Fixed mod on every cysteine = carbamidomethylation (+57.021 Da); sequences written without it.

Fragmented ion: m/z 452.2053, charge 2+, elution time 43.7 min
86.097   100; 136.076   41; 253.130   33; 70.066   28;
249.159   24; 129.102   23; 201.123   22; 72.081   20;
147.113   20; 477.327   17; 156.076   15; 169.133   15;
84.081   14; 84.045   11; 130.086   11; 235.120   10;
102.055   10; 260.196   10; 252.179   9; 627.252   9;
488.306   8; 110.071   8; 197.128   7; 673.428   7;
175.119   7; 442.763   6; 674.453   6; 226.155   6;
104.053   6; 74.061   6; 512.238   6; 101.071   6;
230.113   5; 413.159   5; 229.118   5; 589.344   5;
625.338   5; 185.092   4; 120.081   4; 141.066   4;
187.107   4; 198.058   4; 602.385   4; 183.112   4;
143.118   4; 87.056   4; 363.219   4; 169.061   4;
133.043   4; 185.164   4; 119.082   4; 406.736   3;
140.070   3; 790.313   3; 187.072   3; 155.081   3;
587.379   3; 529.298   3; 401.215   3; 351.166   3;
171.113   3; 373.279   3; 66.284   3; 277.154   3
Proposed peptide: LYDVCPH (80%)
Marked peaks:
mz,ion
156.076,y_1
253.130,y_2
413.159,y_3
627.252,y_5
790.313,y_6
277.154,b_2
235.120,y_2-18
249.159,a_2
70.066,imm P
72.081,imm V
86.097,imm L/I
110.071,imm H
133.043,imm C(cam)
136.076,imm Y

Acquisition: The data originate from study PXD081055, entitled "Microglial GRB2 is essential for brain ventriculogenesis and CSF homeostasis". The sample comes from Mus musculus. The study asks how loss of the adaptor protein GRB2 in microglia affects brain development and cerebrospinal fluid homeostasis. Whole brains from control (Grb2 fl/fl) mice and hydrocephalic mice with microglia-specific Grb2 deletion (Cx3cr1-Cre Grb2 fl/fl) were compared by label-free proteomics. Whole brain lysed in RIPA, reduced, alkylated, chloroform/methanol precipitated, LysC/trypsin digested, C18 desalted; nanoLC (nanoACQUITY C18, 180 min gradient) on Q Exactive Plus, data-dependent top-20 HCD, label-free quantification. Experimental condition: material: whole brain; genotype: microglia-specific Grb2 knockout (Cx3cr1-Cre Grb2 fl/fl); health: hydrocephalus. The enzyme used for digestion was trypsin. Mass spectrometer Q Exactive Plus, fragmentation HCD.